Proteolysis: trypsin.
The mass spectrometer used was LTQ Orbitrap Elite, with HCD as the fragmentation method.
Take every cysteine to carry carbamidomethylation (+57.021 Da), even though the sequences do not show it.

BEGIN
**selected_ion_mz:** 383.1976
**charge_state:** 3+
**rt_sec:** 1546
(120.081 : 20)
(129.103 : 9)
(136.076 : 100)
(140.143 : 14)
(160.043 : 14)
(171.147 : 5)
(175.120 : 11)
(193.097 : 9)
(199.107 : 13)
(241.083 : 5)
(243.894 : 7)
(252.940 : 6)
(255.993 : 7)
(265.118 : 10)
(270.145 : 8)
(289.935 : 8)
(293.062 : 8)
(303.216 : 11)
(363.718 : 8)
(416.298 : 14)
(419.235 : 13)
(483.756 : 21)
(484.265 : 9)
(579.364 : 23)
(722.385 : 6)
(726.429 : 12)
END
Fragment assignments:
* 120.081 = immonium F
* 136.076 = immonium Y
* 175.120 = y1
* 265.118 = a2
* 303.216 = y2
* 363.718 = y5^2+
* 416.298 = y3
* 419.235 = y6-18^2+
* 483.756 = y7-18^2+
* 579.364 = y4
* 726.429 = y5
Peptide: YEEFYLKR
Confidence: 0.99
Also possible: none
Mods: none
Molecular formula: C55H78N12O15
Share of listed intensity explained: 66%
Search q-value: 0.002
Residues whose order the peaks leave open: Y1-E3